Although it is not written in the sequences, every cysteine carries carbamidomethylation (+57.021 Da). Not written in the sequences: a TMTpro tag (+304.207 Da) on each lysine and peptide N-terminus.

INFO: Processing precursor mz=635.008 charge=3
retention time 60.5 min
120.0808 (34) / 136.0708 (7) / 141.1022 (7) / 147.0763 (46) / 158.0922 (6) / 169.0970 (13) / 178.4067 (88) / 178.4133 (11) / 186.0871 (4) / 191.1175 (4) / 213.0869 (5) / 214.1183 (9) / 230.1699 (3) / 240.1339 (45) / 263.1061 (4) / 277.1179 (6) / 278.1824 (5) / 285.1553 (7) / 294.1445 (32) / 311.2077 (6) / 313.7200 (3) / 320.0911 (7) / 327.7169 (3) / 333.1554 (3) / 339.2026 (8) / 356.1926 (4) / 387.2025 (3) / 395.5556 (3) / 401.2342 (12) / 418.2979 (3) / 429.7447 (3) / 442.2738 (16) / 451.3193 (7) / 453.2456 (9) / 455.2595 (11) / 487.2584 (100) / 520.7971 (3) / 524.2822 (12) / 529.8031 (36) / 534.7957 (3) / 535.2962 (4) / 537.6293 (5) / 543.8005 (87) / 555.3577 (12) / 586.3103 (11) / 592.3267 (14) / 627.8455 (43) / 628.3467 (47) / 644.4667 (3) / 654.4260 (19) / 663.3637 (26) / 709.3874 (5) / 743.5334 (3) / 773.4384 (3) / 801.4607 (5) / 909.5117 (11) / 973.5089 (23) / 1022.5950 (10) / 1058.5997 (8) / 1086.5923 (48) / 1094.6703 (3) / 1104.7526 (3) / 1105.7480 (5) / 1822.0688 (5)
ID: HLVM[+15.9949]GDIPAAVNAFQ
ID confidence: 99%
Modifications: oxidation on M4
Chemical formula: C79[13C]7H136N20[15N]2O24S
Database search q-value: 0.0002
Organism: Homo sapiens
Order taken from the database: V11-A13
Assignments: 487.2584 b6²⁺, 543.8005 b7²⁺, 1086.5923 b7, 628.3467 b9²⁺ isotope, 147.0763 y1, 240.1339 internal-PAA, 627.8455 b9²⁺, 120.0808 immonium F, 294.1445 y2, 663.3637 b10²⁺, 973.5089 b6, 654.4260 b3, 442.2738 b1, 592.3267 b8²⁺, 169.0970 internal-PA, 555.3577 b2, 401.2342 b4²⁺, 524.2822 internal-PAAVNA, 909.5117 b6-CH4SO, 1022.5950 b7-CH4SO, 214.1183 internal-VN, 453.2456 internal-PAAVN, 1058.5997 a7, 339.2026 internal-PAAV, 320.0911 internal-M[+15.9949]GD, 141.1022 internal-PA-CO, 285.1553 internal-AVN, 277.1179 y2-NH3, 158.0922 internal-NA-CO, 801.4607 b4, 278.1824 b2²⁺, 356.1926 internal-AAVN, 186.0871 internal-NA, 327.7169 b3²⁺, 333.1554 internal-NAF, 429.7447 b5²⁺, 534.7957 b7-H2O²⁺

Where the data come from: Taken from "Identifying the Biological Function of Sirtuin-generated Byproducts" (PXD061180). Biological source: Homo sapiens. Peptides were generated by digestion with trypsin. The fragmentation method was HCD, and the measurements were made on Orbitrap Fusion Lumos.